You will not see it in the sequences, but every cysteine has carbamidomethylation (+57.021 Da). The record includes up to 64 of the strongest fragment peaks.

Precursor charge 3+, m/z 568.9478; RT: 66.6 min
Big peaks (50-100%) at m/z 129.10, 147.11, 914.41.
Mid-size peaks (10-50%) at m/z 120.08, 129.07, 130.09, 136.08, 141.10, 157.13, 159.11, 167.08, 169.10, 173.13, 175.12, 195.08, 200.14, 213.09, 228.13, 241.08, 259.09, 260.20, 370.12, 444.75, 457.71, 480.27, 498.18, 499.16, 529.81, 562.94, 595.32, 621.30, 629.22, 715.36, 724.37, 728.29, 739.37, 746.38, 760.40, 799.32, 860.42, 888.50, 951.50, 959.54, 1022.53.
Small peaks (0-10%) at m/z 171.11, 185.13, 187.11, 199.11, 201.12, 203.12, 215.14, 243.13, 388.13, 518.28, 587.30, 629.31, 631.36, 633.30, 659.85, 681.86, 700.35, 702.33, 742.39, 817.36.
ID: QEEEMVAKEEELIK (99%)
Modifications: none
Mass error: -4.2 ppm
Intensity explained: 57%
Protein match: Myosin-9 (MYH9, A0A671YDP7)
Location: 869-882
Species: Sparus aurata
Neutral mass: 1703.822 Da
Assigned peaks: 129.10 is y1-H2O, 130.09 is y1-NH3, 147.11 is y1, 171.11 is internal-VA, 200.14 is internal-AK, 215.14 is internal-EL-CO, 241.08 is b2-NH3, 243.13 is internal-EL, 259.09 is internal-EE, 260.20 is y2, 370.12 is b3-NH3, 388.13 is internal-EEE, 444.75 is y7++, 480.27 is y8++, 498.18 is b4-H2O, 499.16 is b4-NH3, 529.81 is y9++, 562.94 is precursor-H2O+++, 595.32 is y10++, 629.22 is b5-H2O, 631.36 is y5, 659.85 is y11++, 715.36 is y12-H2O++, 724.37 is y12++, 728.29 is b6-H2O, 742.39 is y6-H2O, 760.40 is y6, 799.32 is b7-H2O, 888.50 is y7, 959.54 is y8
Another precursor seems to contribute: VSSSGYLVPDDFHQR, charge 3, m/z 569.61; its peaks: 175.12 is y1, 187.11 is b2, 587.30 is y4, 702.33 is y5, 817.36 is y6, 914.41 is y7

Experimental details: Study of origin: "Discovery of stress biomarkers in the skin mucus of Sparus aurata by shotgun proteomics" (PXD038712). The specimen is from Sparus aurata. Sample conditions: material: skin mucus; treatment: hypoxia. Proteolytic enzyme: trypsin. These spectra were measured on Q Exactive.